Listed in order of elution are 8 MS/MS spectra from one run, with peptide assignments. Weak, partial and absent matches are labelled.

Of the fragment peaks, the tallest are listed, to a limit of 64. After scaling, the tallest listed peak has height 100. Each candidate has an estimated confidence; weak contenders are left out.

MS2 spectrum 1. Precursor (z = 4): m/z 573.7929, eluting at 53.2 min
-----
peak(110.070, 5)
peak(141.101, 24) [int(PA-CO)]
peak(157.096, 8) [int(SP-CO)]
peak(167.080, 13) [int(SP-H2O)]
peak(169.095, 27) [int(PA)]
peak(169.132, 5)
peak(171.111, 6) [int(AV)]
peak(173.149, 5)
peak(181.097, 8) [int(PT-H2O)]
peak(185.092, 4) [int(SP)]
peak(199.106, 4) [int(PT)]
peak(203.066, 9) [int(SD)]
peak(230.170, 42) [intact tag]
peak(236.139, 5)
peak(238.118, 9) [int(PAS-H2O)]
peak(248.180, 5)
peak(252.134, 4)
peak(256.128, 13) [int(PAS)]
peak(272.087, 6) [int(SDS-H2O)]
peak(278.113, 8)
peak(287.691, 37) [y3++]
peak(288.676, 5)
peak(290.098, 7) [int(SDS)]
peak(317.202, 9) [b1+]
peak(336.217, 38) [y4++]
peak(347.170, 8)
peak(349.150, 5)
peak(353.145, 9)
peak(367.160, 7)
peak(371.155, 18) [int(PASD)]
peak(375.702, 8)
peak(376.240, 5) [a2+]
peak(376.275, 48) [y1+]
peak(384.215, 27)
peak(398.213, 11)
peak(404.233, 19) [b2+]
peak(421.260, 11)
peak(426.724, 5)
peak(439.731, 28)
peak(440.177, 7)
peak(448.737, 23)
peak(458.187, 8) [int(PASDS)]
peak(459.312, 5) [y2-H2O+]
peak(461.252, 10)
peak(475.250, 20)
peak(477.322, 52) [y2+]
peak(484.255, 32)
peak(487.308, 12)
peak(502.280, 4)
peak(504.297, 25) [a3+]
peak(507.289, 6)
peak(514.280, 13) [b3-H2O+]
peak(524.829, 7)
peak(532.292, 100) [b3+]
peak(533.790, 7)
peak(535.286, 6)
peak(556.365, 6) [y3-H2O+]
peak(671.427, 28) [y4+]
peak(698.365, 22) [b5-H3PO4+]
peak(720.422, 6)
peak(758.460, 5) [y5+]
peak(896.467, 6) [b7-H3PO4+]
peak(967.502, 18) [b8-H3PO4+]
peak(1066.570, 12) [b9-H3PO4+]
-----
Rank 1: [+229.1629]-SSQPS[+79.9663]PTAVPASDSPPTK[+229.1629] - firm
Calculated monoisotopic mass: 2291.1452 Da | Precursor error: -1.2 ppm | Taxon: Homo sapiens

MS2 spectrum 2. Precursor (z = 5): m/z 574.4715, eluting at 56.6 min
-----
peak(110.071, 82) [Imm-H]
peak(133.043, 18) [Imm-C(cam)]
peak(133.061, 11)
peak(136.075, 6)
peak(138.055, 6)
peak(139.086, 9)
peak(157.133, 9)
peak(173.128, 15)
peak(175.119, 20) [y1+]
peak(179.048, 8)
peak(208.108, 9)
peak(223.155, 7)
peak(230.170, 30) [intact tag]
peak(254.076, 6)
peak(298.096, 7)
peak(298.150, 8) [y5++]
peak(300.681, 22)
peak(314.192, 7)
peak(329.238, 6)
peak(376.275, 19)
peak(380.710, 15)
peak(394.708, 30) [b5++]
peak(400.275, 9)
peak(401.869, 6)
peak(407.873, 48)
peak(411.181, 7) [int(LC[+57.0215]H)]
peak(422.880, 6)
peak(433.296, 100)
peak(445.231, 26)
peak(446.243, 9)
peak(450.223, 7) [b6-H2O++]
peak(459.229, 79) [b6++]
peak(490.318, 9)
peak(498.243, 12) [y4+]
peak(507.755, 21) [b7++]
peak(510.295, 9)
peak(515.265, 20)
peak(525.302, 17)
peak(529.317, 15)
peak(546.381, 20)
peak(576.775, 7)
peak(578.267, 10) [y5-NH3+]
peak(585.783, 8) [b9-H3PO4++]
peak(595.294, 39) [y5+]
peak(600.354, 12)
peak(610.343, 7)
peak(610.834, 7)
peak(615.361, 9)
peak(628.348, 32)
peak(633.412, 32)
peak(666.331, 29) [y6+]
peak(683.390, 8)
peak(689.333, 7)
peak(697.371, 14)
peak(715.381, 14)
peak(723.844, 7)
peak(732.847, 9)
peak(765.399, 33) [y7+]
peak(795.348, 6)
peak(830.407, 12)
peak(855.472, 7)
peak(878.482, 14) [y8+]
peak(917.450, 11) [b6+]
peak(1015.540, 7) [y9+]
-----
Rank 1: [+229.1629]-RGESEEPSS[+79.9663]PQSLC[+57.0215]HLVAPGHER - fair; [+229.1629]-RGESEEPS[+79.9663]SPQSLC[+57.0215]HLVAPGHER - speculative
Taxon: Homo sapiens

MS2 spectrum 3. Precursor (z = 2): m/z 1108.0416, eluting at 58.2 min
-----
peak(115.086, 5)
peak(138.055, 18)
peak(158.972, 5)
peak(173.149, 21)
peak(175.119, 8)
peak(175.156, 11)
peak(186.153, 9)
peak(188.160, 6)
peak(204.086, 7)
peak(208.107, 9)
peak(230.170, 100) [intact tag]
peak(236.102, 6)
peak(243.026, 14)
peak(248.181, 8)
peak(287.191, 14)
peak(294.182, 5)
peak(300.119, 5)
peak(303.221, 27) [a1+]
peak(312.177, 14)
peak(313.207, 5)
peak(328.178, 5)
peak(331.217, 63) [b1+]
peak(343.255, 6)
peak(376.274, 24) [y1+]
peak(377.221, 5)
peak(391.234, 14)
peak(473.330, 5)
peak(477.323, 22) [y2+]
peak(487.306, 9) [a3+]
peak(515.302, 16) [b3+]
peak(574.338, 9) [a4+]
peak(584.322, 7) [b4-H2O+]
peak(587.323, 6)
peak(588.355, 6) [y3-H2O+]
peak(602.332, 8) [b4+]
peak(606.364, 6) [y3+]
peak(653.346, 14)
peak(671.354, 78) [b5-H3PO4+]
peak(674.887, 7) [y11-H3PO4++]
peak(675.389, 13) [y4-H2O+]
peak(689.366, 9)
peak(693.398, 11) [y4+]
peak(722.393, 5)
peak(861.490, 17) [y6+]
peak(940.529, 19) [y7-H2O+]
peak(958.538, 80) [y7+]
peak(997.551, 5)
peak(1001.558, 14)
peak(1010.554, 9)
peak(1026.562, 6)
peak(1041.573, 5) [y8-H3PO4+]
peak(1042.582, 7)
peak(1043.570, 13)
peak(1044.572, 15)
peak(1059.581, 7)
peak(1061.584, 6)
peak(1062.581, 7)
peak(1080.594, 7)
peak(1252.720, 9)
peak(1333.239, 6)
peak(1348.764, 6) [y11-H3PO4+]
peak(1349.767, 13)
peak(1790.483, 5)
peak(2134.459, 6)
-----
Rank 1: [+229.1629]-TPSSS[+79.9663]PPIT[+79.9663]PPASETK[+229.1629] - firm
Calculated monoisotopic mass: 2214.0628 Da | Precursor error: +2.6 ppm | Taxon: Homo sapiens

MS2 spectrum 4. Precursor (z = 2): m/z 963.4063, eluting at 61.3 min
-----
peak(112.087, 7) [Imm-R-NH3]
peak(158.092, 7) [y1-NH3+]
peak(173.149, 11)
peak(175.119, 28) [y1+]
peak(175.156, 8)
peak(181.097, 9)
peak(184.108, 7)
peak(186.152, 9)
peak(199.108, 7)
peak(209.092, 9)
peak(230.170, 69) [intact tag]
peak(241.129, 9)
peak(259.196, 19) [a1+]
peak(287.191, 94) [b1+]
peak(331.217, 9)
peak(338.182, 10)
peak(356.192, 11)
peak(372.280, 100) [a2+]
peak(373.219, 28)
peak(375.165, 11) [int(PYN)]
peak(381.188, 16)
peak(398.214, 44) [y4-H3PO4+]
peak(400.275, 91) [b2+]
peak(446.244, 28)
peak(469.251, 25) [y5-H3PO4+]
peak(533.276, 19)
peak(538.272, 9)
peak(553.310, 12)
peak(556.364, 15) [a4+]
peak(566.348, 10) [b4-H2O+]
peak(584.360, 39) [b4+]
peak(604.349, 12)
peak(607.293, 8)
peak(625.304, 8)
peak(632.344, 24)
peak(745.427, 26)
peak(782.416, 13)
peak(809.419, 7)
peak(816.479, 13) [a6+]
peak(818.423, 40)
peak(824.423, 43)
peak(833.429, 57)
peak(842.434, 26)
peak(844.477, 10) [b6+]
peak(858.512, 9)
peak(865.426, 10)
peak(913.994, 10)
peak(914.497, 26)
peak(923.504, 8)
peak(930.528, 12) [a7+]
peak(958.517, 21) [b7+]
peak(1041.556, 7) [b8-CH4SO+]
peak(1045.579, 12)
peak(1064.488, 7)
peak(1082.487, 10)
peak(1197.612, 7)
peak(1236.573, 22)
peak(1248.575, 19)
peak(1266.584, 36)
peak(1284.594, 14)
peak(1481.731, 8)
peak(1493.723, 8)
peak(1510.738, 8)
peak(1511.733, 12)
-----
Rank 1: [+229.1629]-GLPSPYNM[+15.9949]SS[+79.9663]APGS[+79.9663]R - tentative; [+229.1629]-GLPSPYNM[+15.9949]S[+79.9663]SAPGS[+79.9663]R - tentative
Taxon: Homo sapiens

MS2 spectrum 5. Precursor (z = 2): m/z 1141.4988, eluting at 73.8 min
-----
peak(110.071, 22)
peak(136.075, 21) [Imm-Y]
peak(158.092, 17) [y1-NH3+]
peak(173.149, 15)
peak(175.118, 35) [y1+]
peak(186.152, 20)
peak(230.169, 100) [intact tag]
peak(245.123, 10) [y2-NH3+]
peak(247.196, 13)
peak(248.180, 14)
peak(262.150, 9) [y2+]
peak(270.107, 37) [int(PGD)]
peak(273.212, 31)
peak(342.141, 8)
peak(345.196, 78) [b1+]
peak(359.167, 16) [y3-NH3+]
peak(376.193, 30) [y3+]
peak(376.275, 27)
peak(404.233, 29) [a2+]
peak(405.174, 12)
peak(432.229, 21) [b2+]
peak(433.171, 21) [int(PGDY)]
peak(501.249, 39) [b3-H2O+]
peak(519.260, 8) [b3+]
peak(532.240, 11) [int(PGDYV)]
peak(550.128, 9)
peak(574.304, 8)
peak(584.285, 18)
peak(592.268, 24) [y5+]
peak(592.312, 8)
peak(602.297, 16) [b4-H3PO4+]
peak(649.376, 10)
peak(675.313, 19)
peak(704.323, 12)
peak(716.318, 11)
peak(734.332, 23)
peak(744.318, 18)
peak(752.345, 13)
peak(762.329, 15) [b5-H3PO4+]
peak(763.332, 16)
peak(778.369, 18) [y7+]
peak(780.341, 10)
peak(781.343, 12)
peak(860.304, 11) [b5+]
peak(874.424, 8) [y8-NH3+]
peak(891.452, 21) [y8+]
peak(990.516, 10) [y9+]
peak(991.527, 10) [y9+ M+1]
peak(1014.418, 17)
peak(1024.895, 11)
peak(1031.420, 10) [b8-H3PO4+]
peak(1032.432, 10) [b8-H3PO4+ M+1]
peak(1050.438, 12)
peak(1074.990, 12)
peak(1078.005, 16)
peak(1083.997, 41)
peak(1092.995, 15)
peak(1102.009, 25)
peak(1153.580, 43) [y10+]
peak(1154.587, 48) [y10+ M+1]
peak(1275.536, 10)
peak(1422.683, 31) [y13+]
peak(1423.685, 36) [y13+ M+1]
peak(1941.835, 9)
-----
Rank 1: [+229.1629]-DSST[+79.9663]C[+57.0215]PGDYVLSVSENSR - good; [+229.1629]-DSS[+79.9663]TC[+57.0215]PGDYVLSVSENSR - speculative
Calculated monoisotopic mass: 2280.9773 Da | Precursor error: +2.5 ppm | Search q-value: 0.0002 | Taxon: Homo sapiens

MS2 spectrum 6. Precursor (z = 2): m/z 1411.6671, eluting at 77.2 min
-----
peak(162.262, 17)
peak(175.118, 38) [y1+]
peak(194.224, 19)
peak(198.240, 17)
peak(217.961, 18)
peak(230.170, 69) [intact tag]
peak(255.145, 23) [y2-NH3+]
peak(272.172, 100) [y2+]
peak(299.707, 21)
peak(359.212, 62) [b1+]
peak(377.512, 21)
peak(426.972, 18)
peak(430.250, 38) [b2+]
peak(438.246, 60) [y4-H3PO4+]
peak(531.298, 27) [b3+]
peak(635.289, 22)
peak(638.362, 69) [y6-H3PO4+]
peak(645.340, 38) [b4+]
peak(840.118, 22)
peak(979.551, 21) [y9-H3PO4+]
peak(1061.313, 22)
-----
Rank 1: [+229.1629]-EATNTTSEPSAPSQDLLDLSPS[+79.9663]PR - good
Calculated monoisotopic mass: 2821.3222 Da | Precursor error: -0.9 ppm | Taxon: Homo sapiens

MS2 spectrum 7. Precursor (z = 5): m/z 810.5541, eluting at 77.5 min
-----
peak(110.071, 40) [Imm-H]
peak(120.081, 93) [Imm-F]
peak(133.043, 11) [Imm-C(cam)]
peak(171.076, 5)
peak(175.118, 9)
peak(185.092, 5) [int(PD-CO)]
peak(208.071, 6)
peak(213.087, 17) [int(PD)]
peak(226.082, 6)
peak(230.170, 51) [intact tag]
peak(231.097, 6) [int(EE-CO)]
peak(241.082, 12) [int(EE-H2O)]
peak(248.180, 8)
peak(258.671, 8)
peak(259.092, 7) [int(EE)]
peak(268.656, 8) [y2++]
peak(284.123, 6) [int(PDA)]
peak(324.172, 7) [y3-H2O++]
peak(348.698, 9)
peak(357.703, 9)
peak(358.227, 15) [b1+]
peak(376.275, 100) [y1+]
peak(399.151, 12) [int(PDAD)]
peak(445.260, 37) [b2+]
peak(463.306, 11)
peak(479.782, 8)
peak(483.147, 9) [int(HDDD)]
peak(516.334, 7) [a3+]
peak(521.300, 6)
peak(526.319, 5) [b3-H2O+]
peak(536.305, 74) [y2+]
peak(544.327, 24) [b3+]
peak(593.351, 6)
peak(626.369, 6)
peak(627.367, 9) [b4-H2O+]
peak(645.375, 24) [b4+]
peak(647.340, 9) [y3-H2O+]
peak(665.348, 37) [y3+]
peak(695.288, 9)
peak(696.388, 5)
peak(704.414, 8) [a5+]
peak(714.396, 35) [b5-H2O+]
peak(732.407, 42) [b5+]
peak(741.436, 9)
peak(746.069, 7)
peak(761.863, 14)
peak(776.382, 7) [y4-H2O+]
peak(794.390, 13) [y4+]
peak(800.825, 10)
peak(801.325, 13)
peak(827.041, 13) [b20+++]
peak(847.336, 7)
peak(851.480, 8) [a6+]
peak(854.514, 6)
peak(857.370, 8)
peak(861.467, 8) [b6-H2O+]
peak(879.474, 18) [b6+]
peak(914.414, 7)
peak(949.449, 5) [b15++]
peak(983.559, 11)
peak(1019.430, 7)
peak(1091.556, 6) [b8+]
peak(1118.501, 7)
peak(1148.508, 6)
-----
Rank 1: [+229.1629]-QSVTSFPDADAFHHQVHDDDLLS[+79.9663]S[+79.9663]SEEEC[+57.0215]K[+229.1629] - speculative; [+229.1629]-QSVTSFPDADAFHHQVHDDDLLS[+79.9663]SS[+79.9663]EEEC[+57.0215]K[+229.1629] - speculative; [+229.1629]-QSVTSFPDADAFHHQVHDDDLLSS[+79.9663]S[+79.9663]EEEC[+57.0215]K[+229.1629] - speculative
Taxon: Homo sapiens

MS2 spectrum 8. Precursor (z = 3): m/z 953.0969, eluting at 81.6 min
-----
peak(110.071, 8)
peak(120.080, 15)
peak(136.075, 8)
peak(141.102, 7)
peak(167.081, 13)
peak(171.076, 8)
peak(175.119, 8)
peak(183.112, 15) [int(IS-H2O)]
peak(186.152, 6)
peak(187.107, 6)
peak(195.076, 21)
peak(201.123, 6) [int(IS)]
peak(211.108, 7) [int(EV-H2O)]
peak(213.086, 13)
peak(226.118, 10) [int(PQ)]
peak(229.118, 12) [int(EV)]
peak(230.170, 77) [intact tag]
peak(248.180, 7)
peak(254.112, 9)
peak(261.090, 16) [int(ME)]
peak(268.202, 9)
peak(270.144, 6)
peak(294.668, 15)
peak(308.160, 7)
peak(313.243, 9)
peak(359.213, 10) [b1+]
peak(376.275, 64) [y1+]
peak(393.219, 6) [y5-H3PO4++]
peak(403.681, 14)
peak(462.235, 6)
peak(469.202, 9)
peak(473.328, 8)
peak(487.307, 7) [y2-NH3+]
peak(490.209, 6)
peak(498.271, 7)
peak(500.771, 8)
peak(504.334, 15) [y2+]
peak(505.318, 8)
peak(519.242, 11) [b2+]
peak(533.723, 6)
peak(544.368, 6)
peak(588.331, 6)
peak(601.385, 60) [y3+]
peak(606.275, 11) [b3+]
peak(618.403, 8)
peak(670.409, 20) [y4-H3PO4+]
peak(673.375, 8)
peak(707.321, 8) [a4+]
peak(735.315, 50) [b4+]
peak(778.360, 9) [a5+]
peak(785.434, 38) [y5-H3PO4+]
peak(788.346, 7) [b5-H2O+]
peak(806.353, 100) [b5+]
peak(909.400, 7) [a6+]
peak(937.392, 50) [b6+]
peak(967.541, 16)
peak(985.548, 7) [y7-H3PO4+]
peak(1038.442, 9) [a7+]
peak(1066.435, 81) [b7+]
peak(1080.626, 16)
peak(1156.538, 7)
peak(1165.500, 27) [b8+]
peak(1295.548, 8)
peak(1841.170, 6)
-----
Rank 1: [+229.1629]-EC[+57.0215]SEAMEVETS[+79.9663]VISIDS[+79.9663]PQK[+229.1629] - tentative; [+229.1629]-EC[+57.0215]SEAMEVET[+79.9663]SVISIDS[+79.9663]PQK[+229.1629] - speculative; [+229.1629]-EC[+57.0215]SEAMEVETSVIS[+79.9663]IDS[+79.9663]PQK[+229.1629] - speculative
Taxon: Homo sapiens

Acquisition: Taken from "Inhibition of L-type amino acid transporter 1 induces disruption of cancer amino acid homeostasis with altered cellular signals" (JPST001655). Species of origin: Homo sapiens. Tryptic phosphopeptides enriched by Fe(III)-IMAC, TMT 10-plex labeled, mixed, high pH C18 fractionated; nano LC-MS/MS on Q Exactive, MS2-based TMT quantitation. Protein digestion was performed with trypsin. Tandem mass spectra were obtained on Q Exactive.